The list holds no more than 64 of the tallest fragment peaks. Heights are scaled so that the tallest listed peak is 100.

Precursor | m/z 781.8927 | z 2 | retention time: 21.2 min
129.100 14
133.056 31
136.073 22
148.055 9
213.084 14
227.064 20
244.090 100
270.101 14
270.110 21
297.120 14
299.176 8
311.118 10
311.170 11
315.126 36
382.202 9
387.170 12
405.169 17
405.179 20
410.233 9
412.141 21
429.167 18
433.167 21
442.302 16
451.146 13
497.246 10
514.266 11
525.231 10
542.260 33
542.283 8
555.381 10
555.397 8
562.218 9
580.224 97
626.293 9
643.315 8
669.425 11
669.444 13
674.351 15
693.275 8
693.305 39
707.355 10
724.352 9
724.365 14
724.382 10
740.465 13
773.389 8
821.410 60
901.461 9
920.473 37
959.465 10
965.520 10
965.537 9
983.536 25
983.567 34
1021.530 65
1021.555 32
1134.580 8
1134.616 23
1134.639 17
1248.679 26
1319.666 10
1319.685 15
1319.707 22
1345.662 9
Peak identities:
148.055,y1
311.118,y2
580.224,y5
693.305,y6
821.410,y7
920.473,y8
1021.530,y9
1134.616,y10
1248.679,y11
1319.685,y12
724.382,y13^2+
244.090,b2
315.126,b3
429.167,b4
542.260,b5
643.315,b6
983.567,b9
562.218,y5-H2O
227.064,b2-NH3
297.120,b3-H2O
412.141,b4-NH3
525.231,b5-NH3
626.293,b6-NH3
724.365,b7-H2O
965.537,b9-H2O
514.266,a5
773.389,precursor-NH3^2+
213.084,internal-PD
270.110,internal-PDG
299.176,internal-ANL
433.167,internal-PDGY
442.302,internal-LTVK
136.073,imm(Y)
Rank 1: DQANLTVKLPDGYE [confident, 99%]
Mods: none
Formula: C68H107N17O25
Mass error: +5.4 ppm
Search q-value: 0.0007
Taxon: Homo sapiens
Observed mass: 1561.771 Da
Stretches of unproven order: P10-G12

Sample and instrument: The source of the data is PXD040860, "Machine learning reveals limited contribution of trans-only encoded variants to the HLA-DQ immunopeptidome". Sampled organism(s): Homo sapiens. There was no protease digestion in this experiment. The experiment used TripleTOF 5600 as its mass spectrometer.